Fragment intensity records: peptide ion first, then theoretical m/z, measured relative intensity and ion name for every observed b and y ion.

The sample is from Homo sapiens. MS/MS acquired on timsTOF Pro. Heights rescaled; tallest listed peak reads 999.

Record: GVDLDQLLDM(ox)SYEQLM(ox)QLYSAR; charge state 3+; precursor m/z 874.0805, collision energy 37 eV
333.188|288 y3; 496.251|284 y4; 499.260|523 y8^2; 500.235|345 b5; 609.336|999 y5;
627.811|327 y10^2; 628.294|314 b6; 737.394|419 y6; 741.378|222 b7; 826.376|310 y13^2;
854.462|153 b8; 883.890|201 y14^2; 884.429|196 y7; 940.432|545 y15^2; 969.489|244 b9;
996.974|201 y16^2; 997.514|336 y8; 1116.524|209 b10; 1125.572|39 y9; 1203.556|275 b11;
1232.572|249 y20^2; 1254.615|140 y10

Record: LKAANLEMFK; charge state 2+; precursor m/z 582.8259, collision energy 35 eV
242.186|370 b2; 294.181|568 y2; 313.223|691 b3; 425.222|89 y3; 498.303|376 b5;
554.264|390 y4; 667.348|123 y5; 740.430|329 b7; 781.391|356 y6; 852.428|821 y7;
871.471|609 b8; 923.466|999 y8; 1051.560|363 y9

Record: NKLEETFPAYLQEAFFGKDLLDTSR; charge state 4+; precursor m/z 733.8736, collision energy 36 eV
356.229|495 b3; 358.185|845 b6^2; 478.226|487 y4; 576.306|819 y10^2; 614.314|538 b5;
649.841|802 y11^2; 685.359|623 y12^2; 715.362|350 b6; 819.421|487 y7; 862.430|683 b7;
870.452|999 y15^2; 987.502|521 y17^2; 1030.520|418 b9; 1036.028|487 y18^2; 1151.605|521 y10;
1298.674|615 y11

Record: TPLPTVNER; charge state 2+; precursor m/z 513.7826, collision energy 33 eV
418.204|539 y3; 517.273|412 y4; 618.321|658 y5; 715.373|999 y6; 828.457|460 y7;
925.510|500 y8

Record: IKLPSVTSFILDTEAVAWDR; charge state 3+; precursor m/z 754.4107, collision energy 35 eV
242.186|689 b2; 270.181|878 b5^2; 355.270|515 b3; 474.233|568 y8^2; 476.225|545 y3;
543.832|961 b10^2; 547.262|999 y4; 588.288|522 y10^2; 646.331|515 y5; 657.887|969 b12^2;
717.368|870 y6; 718.364|833 y12^2; 808.451|454 b15^2; 826.503|447 b8; 846.410|598 y7;
947.458|568 y8; 973.572|500 b9; 1062.485|908 y9; 1086.656|379 b10; 1175.569|212 y10;
1314.767|174 b12

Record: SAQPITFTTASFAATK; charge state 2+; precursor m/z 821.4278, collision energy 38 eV
287.135|919 b3; 497.272|999 b5; 624.335|822 y6; 695.372|654 y7; 796.420|486 y8;
897.468|778 y9; 1044.536|601 y10; 1145.584|566 y11; 1355.721|380 y13

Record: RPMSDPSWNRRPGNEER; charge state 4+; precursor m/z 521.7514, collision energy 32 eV
304.162|669 y2; 472.234|889 b4; 564.287|873 y9^2; 587.261|755 b5; 692.339|834 b11^2;
701.321|496 y6; 740.865|385 b12^2; 771.345|999 b7

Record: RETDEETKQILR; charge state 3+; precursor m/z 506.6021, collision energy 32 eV
329.224|752 y5^2; 387.199|917 b3; 401.287|760 y3; 502.226|843 b4; 529.346|641 y4;
631.268|605 b5; 657.441|687 y5; 760.311|806 b6; 861.358|999 b7

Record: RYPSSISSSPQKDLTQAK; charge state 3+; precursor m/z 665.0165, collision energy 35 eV
320.172|544 b2; 346.208|324 y3; 447.256|382 y4; 514.790|783 y9^2; 558.306|590 y10^2;
560.340|292 y5; 591.289|486 b5; 645.338|283 y12^2; 675.367|144 y6; 704.373|504 b6;
717.355|338 b13^2; 773.897|508 b14^2; 791.405|999 b7; 803.462|140 y7; 824.420|301 b15^2;
837.439|216 y16^2; 878.437|360 b8; 923.968|288 b17^2; 931.521|211 y8; 965.469|437 b9;
1028.573|185 y9; 1115.605|338 y10; 1202.638|144 y11; 1289.670|166 y12

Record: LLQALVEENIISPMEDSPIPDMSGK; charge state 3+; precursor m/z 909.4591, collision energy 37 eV
227.175|798 b2; 426.271|688 b4; 539.355|772 b5; 634.286|823 y6; 638.424|76 b6;
702.313|814 y13^2; 745.829|999 y14^2; 802.371|848 y15^2; 844.423|470 y8; 896.509|663 b8;
931.455|529 y9; 1010.552|445 b9; 1046.482|772 y10; 1123.636|596 b10; 1236.720|369 b11;
1490.650|361 y14

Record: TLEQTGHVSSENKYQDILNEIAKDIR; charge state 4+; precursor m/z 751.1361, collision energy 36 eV
288.203|369 y2; 344.182|593 b3; 403.230|418 y3; 422.748|551 y7^2; 531.325|636 y4;
573.288|684 b5; 602.362|515 y5; 650.367|896 y11^2; 714.396|932 y12^2; 715.446|793 y6;
795.928|569 y13^2; 844.489|242 y7; 958.532|248 y8; 965.961|999 b17^2; 1068.550|509 y18^2;
1169.543|381 b11; 1184.700|127 y10